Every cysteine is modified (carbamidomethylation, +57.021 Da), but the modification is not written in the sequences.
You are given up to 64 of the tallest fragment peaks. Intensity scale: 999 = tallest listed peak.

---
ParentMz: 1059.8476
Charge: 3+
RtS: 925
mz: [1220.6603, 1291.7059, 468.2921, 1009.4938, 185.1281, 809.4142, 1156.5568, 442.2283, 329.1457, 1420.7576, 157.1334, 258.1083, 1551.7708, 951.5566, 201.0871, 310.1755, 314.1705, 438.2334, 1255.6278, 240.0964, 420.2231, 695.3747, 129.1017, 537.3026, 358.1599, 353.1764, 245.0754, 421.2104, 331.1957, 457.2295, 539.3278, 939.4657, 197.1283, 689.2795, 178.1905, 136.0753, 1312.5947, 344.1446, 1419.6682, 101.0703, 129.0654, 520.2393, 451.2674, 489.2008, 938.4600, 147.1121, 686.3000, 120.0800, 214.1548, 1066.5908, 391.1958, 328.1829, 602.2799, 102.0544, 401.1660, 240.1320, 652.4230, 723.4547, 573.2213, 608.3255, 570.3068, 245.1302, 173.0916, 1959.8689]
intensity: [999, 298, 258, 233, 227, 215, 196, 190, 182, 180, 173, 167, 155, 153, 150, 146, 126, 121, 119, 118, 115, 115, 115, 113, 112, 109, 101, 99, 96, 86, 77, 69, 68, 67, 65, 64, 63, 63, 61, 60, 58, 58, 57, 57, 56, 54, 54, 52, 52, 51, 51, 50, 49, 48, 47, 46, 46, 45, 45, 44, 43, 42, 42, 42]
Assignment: IAEQLGDGDEVIEKFDYVFAENGTVQYK (prob. 90%)
Molecular formula: C143H213N33O49
Calculated monoisotopic mass: 3176.5190 Da
Precursor error: +0.6 ppm
Matched intensity: 44%
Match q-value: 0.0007
Observed mass: 3176.521 Da
Peak assignments:
- y1, 147.1121
- y2, 310.1755
- y3, 438.2334
- y4, 537.3026
- y6, 695.3747
- y7, 809.4142
- y8, 938.4600
- y9, 1009.4938
- y10, 1156.5568
- y11, 1255.6278
- b2, 185.1281
- b3, 314.1705
- b4, 442.2283
- y1-H2O, 129.1017
- y3-H2O, 420.2231
- y3-NH3, 421.2104
- b24-NH3(2+), 1312.5947
- a2, 157.1334
- int. AEQ, 329.1457
- int. DEV, 344.1446
- int. KFD, 391.1958
- int. GDEV, 401.1660
- int. DEVI, 457.2295
- int. EKFD, 520.2393
- imm. Q, 101.0703
- imm. E, 102.0544
- imm. F, 120.0800
- imm. Y, 136.0753

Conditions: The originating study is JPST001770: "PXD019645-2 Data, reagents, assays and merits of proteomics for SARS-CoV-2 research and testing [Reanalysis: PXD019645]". Protease: trypsin. MS used: Orbitrap Fusion Lumos.